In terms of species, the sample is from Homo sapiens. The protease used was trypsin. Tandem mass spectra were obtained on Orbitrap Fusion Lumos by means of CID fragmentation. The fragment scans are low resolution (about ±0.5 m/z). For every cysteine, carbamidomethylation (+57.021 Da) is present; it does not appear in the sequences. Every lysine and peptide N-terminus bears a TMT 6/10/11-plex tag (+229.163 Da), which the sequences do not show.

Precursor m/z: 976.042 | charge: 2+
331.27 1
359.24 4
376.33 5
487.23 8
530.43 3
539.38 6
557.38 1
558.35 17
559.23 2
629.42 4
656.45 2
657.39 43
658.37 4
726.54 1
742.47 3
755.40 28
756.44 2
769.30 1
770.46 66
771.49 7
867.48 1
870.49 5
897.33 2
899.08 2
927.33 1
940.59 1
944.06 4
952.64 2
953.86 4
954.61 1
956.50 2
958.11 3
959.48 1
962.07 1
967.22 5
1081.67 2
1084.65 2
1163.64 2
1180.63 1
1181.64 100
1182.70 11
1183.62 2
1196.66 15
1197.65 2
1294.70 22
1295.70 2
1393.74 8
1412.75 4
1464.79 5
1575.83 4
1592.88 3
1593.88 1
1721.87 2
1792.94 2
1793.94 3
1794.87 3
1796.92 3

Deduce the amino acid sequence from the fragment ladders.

The precursor is at m/z 976.042, its charge is 2+, and its neutral mass is 1950.069 Da.

y series, reading in from the C-terminus, initial value water plus a proton (19.018):
y1 376.33: +357.31 = K(+229.16)
y2 539.38: +163.05 = Y
y4 755.40: +216.02 = tentatively D + T, or E + S, order unknown
y5 870.49: +115.09 = D
y7 1084.65: +214.16 = tentatively D + V, or L/I + T, order unknown
y8 1181.64: +96.99 = P
y9 1294.70: +113.06 = L/I
y10 1393.74: +99.04 = V
y11 1464.79: +71.05 = A
y12 1592.88: +128.09 = Q
Subtracting the last y ion from MH+: 358.20 = E with the terminal +229.16

b-ion ladder, read starting at the N-terminus, from a single proton (1.007):
b2 487.23: +486.22 = tentatively A + W, or C(+57.02) + P, or E + Q, or R + T, after taking off the terminal +229.16, order unknown
b3 558.35: +71.12 = A
b4 657.39: +99.04 = V
b5 770.46: +113.07 = L/I
b6 867.48: +97.02 = P
b8 1081.67: +214.19 = tentatively D + V, or L/I + T, order unknown
b9 1196.66: +114.99 = D
b11 1412.75: +216.09 = tentatively D + T, or E + S, order unknown
From: last b ion; to: whole peptide (MH+ - H2O); difference: 520.32 = tentatively K(+229.16) + Y, order unknown

From these steps alone: EQAVLP[gap 214.19]D[gap 216.09]YK. Mass does not tell L from I, so L stands for either.

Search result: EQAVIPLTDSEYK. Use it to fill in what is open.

214.19: LT, 214.132 by calculation
216.09: SE, 216.075 by calculation
The whole peptide comes to 1950.072 Da, against 1950.069 measured.

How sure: confident, 99%
Assigned peaks:
- 331.27: a1
- 376.33: y1
- 487.23: b2
- 530.43: a3
- 539.38: y2
- 558.35: b3
- 559.23: b3 13C
- 629.42: a4
- 657.39: b4
- 658.37: b4 13C
- 742.47: a5
- 755.40: y4
- 756.44: y4 13C
- 770.46: b5
- 771.49: b5 13C
- 867.48: b6
- 870.49: y5
- 952.64: a7
- 967.22: parent-H2O 2+
- 1081.67: b8
- 1084.65: y7
- 1163.64: y8-H2O
- 1181.64: y8
- 1182.70: y8 13C
- 1196.66: b9
- 1197.65: b9 13C
- 1294.70: y9
- 1295.70: y9 13C
- 1393.74: y10
- 1412.75: b11
- 1464.79: y11
- 1592.88: y12
- 1593.88: y12 13C